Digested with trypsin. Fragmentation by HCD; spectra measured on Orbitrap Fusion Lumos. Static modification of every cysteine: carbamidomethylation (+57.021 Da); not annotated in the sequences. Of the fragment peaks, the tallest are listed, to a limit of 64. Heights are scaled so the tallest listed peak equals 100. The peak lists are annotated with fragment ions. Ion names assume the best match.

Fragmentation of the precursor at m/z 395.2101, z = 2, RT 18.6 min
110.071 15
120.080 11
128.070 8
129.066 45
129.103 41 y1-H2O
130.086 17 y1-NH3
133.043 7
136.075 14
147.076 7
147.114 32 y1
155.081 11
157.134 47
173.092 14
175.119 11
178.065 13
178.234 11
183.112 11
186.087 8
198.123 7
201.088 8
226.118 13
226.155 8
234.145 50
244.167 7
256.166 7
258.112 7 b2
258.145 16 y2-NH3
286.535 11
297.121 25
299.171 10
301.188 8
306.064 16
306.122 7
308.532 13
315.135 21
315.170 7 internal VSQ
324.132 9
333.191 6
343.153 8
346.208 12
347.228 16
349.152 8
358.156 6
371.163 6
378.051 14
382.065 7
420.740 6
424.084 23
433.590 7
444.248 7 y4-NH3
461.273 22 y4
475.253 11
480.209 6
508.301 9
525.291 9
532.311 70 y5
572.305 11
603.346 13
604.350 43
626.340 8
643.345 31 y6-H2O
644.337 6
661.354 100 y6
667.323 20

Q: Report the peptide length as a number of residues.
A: Residue count: 7.

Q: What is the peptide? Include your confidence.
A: QEAVSQK
Confidence: probable

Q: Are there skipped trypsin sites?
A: Zero.

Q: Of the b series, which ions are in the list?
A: b2.

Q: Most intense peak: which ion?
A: The peak at m/z 661.354 is assigned to y6, which represents the last 6 residues (EAVSQK), charge 1+.